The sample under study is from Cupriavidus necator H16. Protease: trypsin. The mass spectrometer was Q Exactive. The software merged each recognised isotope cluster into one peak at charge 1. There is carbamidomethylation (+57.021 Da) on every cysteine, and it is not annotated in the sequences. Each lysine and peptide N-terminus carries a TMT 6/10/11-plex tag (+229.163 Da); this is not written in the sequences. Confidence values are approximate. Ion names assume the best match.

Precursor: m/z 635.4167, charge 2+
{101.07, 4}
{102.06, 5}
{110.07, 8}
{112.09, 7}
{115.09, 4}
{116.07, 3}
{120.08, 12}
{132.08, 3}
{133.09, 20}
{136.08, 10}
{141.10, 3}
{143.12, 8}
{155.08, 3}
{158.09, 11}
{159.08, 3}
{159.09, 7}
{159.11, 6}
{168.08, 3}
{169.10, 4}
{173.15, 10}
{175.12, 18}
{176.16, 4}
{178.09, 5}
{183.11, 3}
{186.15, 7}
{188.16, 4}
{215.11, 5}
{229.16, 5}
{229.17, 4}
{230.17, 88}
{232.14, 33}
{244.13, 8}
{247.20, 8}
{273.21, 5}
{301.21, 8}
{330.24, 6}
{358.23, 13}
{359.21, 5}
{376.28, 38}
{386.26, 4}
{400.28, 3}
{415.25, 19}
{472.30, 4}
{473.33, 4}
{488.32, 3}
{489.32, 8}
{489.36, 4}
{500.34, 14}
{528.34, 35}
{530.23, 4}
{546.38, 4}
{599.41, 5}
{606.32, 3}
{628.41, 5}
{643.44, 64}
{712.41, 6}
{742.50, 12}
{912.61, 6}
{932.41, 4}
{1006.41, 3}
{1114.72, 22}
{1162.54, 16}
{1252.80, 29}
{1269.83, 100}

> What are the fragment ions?
101.07	Imm-Q
230.17	tag ion
330.24	a1
358.23	b1
376.28	y1
415.25	b2
489.36	y2
500.34	a3
528.34	b3
546.38	y3
643.44	y4
742.50	y5
912.61	y7
1269.83	precursor

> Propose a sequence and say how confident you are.
QGIVPGIK (99%)

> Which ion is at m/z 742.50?
m/z 742.50, ion y5, the last 5 residues (VPGIK), charge 1+.

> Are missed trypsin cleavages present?
No site was missed.

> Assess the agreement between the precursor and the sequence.
From the calculated m/z, 635.4184, an error of -2.6 ppm follows.